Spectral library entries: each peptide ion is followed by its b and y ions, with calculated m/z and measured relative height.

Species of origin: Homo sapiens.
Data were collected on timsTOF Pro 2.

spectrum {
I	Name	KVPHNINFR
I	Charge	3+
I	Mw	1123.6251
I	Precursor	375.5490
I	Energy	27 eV
mz	Rel. Int. %	assignment
400.712	78.9	y6++
436.230	43.5	y3
462.282	53.4	b4
498.772	28.6	y8++
549.314	100.0	y4
663.357	56.5	y5
689.409	5.6	b6
800.416	43.5	y6
897.469	47.2	y7
}

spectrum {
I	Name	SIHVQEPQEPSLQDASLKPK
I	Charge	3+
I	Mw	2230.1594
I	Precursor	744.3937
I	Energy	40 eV
mz	Rel. Int. %	assignment
338.182	74.3	b3
437.251	100.0	b4
524.757	48.5	b9++
565.309	50.0	b5
592.338	81.6	y11++
643.414	67.6	y6
694.352	47.1	b6
758.441	61.8	y7
769.415	36.8	y14++
791.405	50.0	b7
886.499	16.2	y8
919.463	16.2	b8
1048.506	41.9	b9
1086.615	28.7	y10
1183.668	8.1	y11
}

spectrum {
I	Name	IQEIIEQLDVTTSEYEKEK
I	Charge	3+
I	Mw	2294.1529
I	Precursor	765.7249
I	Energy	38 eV
mz	Rel. Int. %	assignment
242.150	34.9	b2
371.193	91.8	b3
404.250	52.1	y3
484.277	35.4	b4
507.243	34.0	y8++
533.293	26.3	y4
557.767	46.9	y9++
597.361	36.4	b5
607.301	24.4	y10++
664.814	42.6	y11++
696.356	17.7	y5
721.357	5.3	y12++
726.403	24.9	b6
785.386	100.0	y13++
825.399	29.7	y6
849.907	61.7	y14++
854.462	31.1	b7
906.449	51.2	y15++
912.431	84.7	y7
962.991	49.8	y16++
967.546	9.1	b8
1010.510	15.8	b17++
1013.479	25.8	y8
1027.512	79.9	y17++
1075.031	30.2	b18++
1082.573	19.1	b9
1091.542	35.4	y18++
1114.526	75.6	y9
1181.641	23.0	b10
1213.595	30.6	y10
1282.689	30.2	b11
1328.622	40.2	y11
1441.706	45.9	y12
1569.764	18.7	y13
1698.807	37.3	y14
}

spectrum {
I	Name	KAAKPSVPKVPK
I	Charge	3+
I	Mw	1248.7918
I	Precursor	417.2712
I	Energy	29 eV
mz	Rel. Int. %	assignment
244.166	71.3	y2
343.234	93.6	y3
426.271	100.0	y8++
471.329	83.0	y4
568.382	70.2	y5
583.356	67.0	b6
682.425	78.7	b7
779.477	41.5	b8
851.535	44.7	y8
}

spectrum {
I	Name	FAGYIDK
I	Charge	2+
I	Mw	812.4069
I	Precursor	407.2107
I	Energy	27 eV
mz	Rel. Int. %	assignment
262.140	48.9	y2
375.224	13.2	y3
538.287	46.6	y4
595.309	91.4	y5
666.346	100.0	y6
}

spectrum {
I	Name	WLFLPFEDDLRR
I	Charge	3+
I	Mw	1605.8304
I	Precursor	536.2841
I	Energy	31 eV
mz	Rel. Int. %	assignment
444.304	39.0	y3
447.239	45.1	b3
524.265	97.6	y8++
559.331	24.4	y4
560.323	42.7	b4
580.807	56.1	y9++
654.341	100.0	y10++
674.358	28.1	y5
710.883	70.1	y11++
803.401	28.1	y6
950.469	34.2	y7
1047.522	46.3	y8
1048.514	35.4	b8
}

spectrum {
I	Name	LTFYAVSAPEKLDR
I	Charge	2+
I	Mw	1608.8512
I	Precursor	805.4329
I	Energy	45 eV
mz	Rel. Int. %	assignment
362.207	33.1	b3
525.271	27.7	b4
596.308	41.6	b5
660.367	39.8	y5
757.420	34.3	y6
782.408	100.0	b7
828.457	20.5	y7
915.489	60.3	y8
1014.558	34.3	y9
1085.595	45.8	y10
1248.658	41.6	y11
}

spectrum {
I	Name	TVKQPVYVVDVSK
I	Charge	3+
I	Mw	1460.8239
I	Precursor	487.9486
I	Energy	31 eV
mz	Rel. Int. %	assignment
329.218	42.9	b3
333.213	25.1	y3
408.734	58.9	b7++
448.240	40.5	y4
457.277	100.0	b4
458.269	44.8	b8++
503.284	68.1	y9++
547.309	44.8	y5
554.330	36.2	b5
631.361	66.9	y11++
646.377	49.7	y6
653.398	27.0	b6
809.440	36.2	y7
816.461	33.7	b7
1005.562	12.3	y9
}

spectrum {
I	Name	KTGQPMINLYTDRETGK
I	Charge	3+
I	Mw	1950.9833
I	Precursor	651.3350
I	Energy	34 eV
mz	Rel. Int. %	assignment
295.666	43.1	y5++
305.182	8.9	y3
353.180	80.5	y6++
378.707	91.8	b7++
415.230	26.8	b4
434.225	53.7	y4
512.283	69.1	b5
541.777	91.1	y9++
590.326	71.5	y5
598.799	16.3	y10++
643.323	74.8	b6
705.353	50.4	y6
756.407	55.3	b7
769.388	64.2	y13++
806.400	61.8	y7
833.417	42.3	y14++
861.928	77.2	y15++
870.450	21.9	b8
874.935	65.9	b15++
903.446	100.0	b16++
912.451	47.1	y16++
969.464	45.5	y8
983.534	59.3	b9
1082.548	35.8	y9
1196.591	56.9	y10
1537.768	32.5	y13
}

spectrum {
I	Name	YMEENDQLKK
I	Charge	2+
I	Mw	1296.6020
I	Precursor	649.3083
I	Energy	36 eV
mz	Rel. Int. %	assignment
295.111	67.2	b2
388.292	9.7	y3
424.154	57.5	b3
516.350	57.5	y4
553.196	100.0	b4
631.377	52.2	y5
745.420	66.4	y6
782.266	84.1	b6
874.463	93.8	y7
1003.505	78.8	y8
1023.409	51.3	b8
1134.546	62.8	y9
1151.504	78.8	b9
}

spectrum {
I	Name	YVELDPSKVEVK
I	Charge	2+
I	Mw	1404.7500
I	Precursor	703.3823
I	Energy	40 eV
mz	Rel. Int. %	assignment
263.139	65.1	b2
375.224	100.0	y3
392.182	35.4	b3
786.472	44.6	y7
901.499	42.3	y8
1014.583	42.3	y9
1031.541	64.6	b9
1143.626	22.9	y10
1160.583	41.1	b10
1259.652	34.9	b11
}

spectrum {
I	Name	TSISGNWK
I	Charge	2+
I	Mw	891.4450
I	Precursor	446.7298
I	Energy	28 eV
mz	Rel. Int. %	assignment
333.192	28.3	y2
447.235	42.5	y3
504.257	27.6	y4
591.289	100.0	y5
704.373	75.5	y6
791.405	33.3	y7
}

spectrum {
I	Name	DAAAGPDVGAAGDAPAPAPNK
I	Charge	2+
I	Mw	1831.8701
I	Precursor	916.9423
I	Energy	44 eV
mz	Rel. Int. %	assignment
258.108	70.8	b3
329.146	89.4	b4
358.208	65.6	y3
386.167	62.9	b5
429.246	86.8	y4
483.220	23.2	b6
526.298	86.1	y5
597.336	28.5	y6
598.247	35.8	b7
694.388	60.3	y7
697.315	66.9	b8
754.337	65.6	b9
765.425	15.9	y8
825.374	51.0	b10
880.452	34.4	y9
896.411	17.9	b11
937.474	31.1	y10
1008.511	37.7	y11
1079.548	47.0	y12
1136.569	100.0	y13
1139.496	24.5	b14
1235.638	36.4	y14
1236.549	44.4	b15
1307.586	45.0	b16
1350.665	11.9	y15
1447.718	33.1	y16
1475.676	24.5	b18
1504.739	22.5	y17
}

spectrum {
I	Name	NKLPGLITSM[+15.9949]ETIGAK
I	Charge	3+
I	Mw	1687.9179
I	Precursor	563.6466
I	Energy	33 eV
mz	Rel. Int. %	assignment
275.171	77.8	y3
312.197	79.0	b6++
356.229	55.6	b3
510.303	93.8	b5
590.318	62.9	y11++
618.346	77.8	y6
623.388	48.1	b6
765.381	79.0	y7
837.519	14.8	b8
852.413	71.6	y8
953.461	100.0	y9
1066.545	62.9	y10
}